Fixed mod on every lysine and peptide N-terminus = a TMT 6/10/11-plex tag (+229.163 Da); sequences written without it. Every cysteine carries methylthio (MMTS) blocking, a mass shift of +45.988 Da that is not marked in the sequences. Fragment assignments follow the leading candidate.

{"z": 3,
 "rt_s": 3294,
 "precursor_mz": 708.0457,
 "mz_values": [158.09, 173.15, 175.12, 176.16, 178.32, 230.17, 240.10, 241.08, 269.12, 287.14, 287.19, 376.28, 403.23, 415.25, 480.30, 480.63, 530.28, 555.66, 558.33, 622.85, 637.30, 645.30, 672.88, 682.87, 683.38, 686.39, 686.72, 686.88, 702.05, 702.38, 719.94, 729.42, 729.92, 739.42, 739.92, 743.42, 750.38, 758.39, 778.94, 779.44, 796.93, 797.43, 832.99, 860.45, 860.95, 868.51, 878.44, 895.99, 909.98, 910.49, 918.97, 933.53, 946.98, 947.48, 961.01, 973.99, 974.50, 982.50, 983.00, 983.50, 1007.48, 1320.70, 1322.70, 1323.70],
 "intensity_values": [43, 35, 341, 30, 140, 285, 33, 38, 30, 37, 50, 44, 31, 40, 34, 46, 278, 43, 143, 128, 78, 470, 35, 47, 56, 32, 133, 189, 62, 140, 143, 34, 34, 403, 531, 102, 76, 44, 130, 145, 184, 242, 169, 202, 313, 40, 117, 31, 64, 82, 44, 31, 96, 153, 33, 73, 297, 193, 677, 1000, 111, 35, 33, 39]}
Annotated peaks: y1-NH3 at 158.09, y1 at 175.12, cleaved tag at 230.17, y2-NH3 at 287.14, b1 at 287.19, y3 at 403.23, b2 at 415.25, b3 at 530.28, b6++ at 558.33, b7++ at 622.85, y5 at 637.30, b4 at 645.30, y9++ at 682.87, y9++ isotope at 683.38, b8++ at 686.88, p-H2O+++ at 702.05, p-H2O+++ isotope at 702.38, y10++ at 739.42, y10++ isotope at 739.92, b9++ at 743.42, y6 at 750.38, b5 at 758.39, b10++ at 778.94, b10++ isotope at 779.44, y11++ at 796.93, y11++ isotope at 797.43, b11++ at 860.45, b11++ isotope at 860.95, y7 at 878.44, b12++ at 909.98, b12++ isotope at 910.49, y8 at 1007.48
Putative IDs: {"GQDDLKEQLAM[+31.9898]VER": "high, 90%"}
Mods: dioxidation on M11
Chemical formula: C83[13C]8H154N22[15N]2O31S
Theoretical neutral mass: 2121.1142 Da
Mass error: +0.5 ppm
Share of listed intensity explained: 57%
Bonds covered: 13 of 13
From protein: Myosin-4 (Myh4, Q5SX39)
Organism: Mus musculus

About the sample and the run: Source species: Mus musculus. The enzyme used for digestion was trypsin. Data acquired on Orbitrap Fusion Lumos.